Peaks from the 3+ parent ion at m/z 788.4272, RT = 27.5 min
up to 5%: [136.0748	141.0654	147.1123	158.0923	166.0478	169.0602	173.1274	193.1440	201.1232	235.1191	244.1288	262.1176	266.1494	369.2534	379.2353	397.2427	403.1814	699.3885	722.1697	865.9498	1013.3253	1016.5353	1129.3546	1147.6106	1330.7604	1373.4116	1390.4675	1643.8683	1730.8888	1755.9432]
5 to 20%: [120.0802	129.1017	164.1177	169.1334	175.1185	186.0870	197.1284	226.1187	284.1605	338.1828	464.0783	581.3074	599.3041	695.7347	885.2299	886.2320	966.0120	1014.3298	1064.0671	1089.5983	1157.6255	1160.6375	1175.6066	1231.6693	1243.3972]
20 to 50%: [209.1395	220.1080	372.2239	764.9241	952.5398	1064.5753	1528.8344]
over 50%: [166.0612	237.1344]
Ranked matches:
#1 VHPVSLSDPTVAAHPRPMVPQK | confident
Modifications: none | Elemental formula: C105H171N31O29S | Precursor mass error: +0.8 ppm | Backbone bonds with an ion: 12 of 21 | Precursor neutral mass: 2362.260 Da
Annotated peaks:
- y1-H2O+, 129.1017
- y1+, 147.1123
- internal PV-CO, 169.1334
- internal SL-CO, 173.1274
- internal PV, 197.1284
- internal SL, 201.1232
- a2+, 209.1395
- internal PQ, 226.1187
- internal HP, 235.1191
- b2+, 237.1344
- internal PVS-H2O, 266.1494
- internal PVS, 284.1605
- y3+, 372.2239
- internal PVSL, 397.2427
- internal SLSD, 403.1814
- internal PVSLSD, 599.3041
- y6+, 699.3885
- y14++, 764.9241
- y16++, 865.9498
- y8+, 952.5398
- y18++, 966.0120
- y20++, 1064.0671
- y20++ 13C, 1064.5753
- y9+, 1089.5983
- y10+, 1160.6375
- y11+, 1231.6693
- y14+, 1528.8344
- y15+, 1643.8683
- y16+, 1730.8888

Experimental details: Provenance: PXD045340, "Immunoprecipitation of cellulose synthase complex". Sample origin: Arabidopsis thaliana. Recorded for this sample: material: seedlings; genotype: expressing LTi6b-GFP; treatment: control bait LTi6b-GFP; time: 10 days old; extract: GFP-Trap immunoprecipitation, on-bead trypsin digest. The digest was prepared with trypsin. The instrument in this experiment was Q Exactive; ions were fragmented by HCD.